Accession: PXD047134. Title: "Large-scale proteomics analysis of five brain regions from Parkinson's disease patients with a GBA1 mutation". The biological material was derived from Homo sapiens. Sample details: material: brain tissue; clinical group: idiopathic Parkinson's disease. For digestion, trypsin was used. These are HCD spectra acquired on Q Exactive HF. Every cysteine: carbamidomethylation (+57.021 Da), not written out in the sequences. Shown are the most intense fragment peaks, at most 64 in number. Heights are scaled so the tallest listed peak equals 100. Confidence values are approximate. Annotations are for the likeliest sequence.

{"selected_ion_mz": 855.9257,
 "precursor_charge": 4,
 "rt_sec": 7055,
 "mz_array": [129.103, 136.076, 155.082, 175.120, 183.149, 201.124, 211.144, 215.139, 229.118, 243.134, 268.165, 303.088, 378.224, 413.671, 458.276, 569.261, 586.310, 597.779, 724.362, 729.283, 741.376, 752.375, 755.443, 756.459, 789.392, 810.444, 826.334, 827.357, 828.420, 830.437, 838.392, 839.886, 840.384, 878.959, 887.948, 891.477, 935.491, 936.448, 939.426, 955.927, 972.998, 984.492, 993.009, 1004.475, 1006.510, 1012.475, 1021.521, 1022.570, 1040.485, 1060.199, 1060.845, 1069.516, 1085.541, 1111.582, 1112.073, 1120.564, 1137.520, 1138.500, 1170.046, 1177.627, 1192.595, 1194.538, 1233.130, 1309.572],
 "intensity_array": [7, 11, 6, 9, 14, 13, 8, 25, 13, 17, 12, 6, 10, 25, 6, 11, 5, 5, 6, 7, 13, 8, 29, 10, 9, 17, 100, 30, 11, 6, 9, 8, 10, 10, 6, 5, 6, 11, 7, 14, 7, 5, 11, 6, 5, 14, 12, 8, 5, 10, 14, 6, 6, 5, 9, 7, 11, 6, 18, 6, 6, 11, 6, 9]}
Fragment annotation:
immonium Y	136.076
y1+	175.120
a2+	215.139
b2+	243.134
internal PLG	268.165
y6++	413.671
y4+	569.261
y10++	597.779
y5+	729.283
y6+	826.334
y15++	838.392
y7+	939.426
y8+	1040.485
y31+++	1060.199
y9+	1137.520
y10+	1194.538
b26-NH3++	1233.130
y11+	1309.572
Call: LEPLGPGSSGRPGKEPGEPGVLDGPTLPCCYAR
Match confidence: 90%
Calculated mass: 3419.6602 Da
Precursor error: +3.9 ppm
Bonds covered: 11 of 32
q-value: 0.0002
Source protein: Protein bassoon (BSN, Q9UPA5)
Position in protein: 3254-3286
Observed mass: 3419.674 Da
Order not shown by the fragments: L1-E2, P3-E18, P19-L22, C30-A32